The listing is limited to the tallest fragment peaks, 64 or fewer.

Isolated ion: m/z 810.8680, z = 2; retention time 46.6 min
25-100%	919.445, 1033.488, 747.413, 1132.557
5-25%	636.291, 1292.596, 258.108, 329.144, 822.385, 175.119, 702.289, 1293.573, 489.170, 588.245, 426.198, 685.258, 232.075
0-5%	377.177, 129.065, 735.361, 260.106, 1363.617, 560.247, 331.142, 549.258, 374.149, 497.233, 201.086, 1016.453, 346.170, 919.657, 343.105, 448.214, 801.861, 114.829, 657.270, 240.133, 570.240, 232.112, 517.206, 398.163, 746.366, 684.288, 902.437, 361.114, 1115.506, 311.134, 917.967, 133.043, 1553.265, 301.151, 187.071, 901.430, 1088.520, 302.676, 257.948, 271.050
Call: AGEAC[+57.0215]VNPSVSTASDR
Match confidence: 99%
Modified residues: carbamidomethylation on C5
Formula: C63H105N21O27S
Calculated monoisotopic mass: 1619.7209 Da
Precursor error: +0.3 ppm
Share of listed intensity explained: 78%
Backbone bonds with an ion: 13 of 15
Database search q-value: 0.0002
From protein: Phosphate-binding protein (JAZ07_09925, A0A9E4P1Q1)
Observed mass: 1619.721 Da
Order not fixed by the main ion series: A1-G2, S14-D15
Identified fragments:
- y_9, 919.45
- y_10, 1033.49
- y_11, 1132.56
- y_6, 636.29
- y_12, 1292.60
- b_3, 258.11
- b_4, 329.14
- y_8, 822.39
- y_1, 175.12
- b_7, 702.29
- b_5, 489.17
- b_6, 588.25
- b_7-NH3, 685.26
- int(AC[+57.0215]), 232.08
- y_3, 377.18
- b_2, 129.07
- y_7, 735.36
- int(C[+57.0215]V), 260.11
- y_13, 1363.62
- a_6, 560.25
- int(AC[+57.0215]V), 331.14
- y_5, 549.26
- int(C[+57.0215]VN), 374.15
- int(EA), 201.09
- y_10-NH3, 1016.45
- int(EAC[+57.0215]-H2O), 343.11
- y_4, 448.21
- parent-H2O²⁺, 801.86
- int(C[+57.0215]V-CO), 232.11
- int(EAC[+57.0215]), 361.11
- b_4-H2O, 311.13
- imm C(cam), 133.04
- a_4, 301.15
- int(GE), 187.07
- y_9-H2O, 901.43

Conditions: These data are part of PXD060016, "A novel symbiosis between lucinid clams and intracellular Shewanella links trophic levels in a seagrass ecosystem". Conditions of this sample: organism: Loripes orbiculatus with symbionts (Candidatus Thiodiazotropha taylori, Shewanella sp.); material: gill tissue; setting: intertidal seagrass sediment. The peptides come from proteins digested with trypsin. Instrument: Q Exactive HF; fragmentation: HCD.